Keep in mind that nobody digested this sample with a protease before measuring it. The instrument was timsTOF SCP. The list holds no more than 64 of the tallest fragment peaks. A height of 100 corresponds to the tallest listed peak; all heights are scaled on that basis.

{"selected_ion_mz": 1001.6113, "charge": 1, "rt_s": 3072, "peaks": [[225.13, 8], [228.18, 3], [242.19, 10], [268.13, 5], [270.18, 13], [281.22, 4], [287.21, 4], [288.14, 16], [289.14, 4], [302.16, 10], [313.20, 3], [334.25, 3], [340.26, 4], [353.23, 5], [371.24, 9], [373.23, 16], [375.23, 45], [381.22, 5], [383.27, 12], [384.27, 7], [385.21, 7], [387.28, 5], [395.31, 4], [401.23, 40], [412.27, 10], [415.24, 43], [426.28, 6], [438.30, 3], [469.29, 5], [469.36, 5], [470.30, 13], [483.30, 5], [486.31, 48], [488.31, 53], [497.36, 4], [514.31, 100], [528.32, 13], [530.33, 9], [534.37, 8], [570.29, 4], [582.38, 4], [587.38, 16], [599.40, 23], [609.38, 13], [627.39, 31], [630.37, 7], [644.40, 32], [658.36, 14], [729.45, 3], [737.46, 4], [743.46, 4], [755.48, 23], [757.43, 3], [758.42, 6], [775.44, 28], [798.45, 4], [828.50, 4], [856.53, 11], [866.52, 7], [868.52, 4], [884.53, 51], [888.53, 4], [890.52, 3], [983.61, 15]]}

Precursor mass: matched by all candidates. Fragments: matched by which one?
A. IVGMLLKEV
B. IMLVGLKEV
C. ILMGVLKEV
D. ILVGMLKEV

ILMGVLKEV, choice C.

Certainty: firm, 99%
Ions assigned:
- 242.19: int(LK)
- 270.18: int(GVL)
- 288.14: int(MGV)
- 289.14: int(MGV)+i
- 375.23: y3
- 401.23: int(LMGV)
- 415.24: b4
- 470.30: y4-H2O
- 486.31: a5
- 488.31: y4
- 514.31: b5
- 587.38: y5
- 599.40: a6
- 609.38: b6-H2O
- 627.39: b6
- 644.40: y6
- 737.46: b7-H2O
- 755.48: b7
- 757.43: y7-H2O
- 758.42: y7-NH3
- 775.44: y7
- 856.53: a8
- 866.52: b8-H2O
- 884.53: b8
- 888.53: y8
- 983.61: prec-H2O